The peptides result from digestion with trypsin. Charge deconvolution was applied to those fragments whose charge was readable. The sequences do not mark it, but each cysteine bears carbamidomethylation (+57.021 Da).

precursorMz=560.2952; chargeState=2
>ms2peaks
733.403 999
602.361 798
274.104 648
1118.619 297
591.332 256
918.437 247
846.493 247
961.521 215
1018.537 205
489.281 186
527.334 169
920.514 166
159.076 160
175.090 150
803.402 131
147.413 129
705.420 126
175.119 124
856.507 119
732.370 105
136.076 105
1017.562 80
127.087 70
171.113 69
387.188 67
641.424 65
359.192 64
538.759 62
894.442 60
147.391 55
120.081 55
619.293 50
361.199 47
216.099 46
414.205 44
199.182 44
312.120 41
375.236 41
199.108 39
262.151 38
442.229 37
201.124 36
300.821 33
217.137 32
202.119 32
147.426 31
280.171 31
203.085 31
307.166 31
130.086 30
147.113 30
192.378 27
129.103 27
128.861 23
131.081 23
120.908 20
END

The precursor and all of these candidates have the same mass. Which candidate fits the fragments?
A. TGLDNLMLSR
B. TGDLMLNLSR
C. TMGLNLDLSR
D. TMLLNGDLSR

Answer B: TGDLMLNLSR. Matched ions (b and y): 8 for A, 12 for B, 5 for C and 4 for D.

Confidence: almost certain
What each peak is:
131.081,a2
159.076,b2
175.119,y1
201.124,int(LS)
262.151,y2
274.104,b3
359.192,a4
375.236,y3
387.188,b4
489.281,y4
602.361,y5
733.403,y6
846.493,y7
961.521,y8
1018.537,y9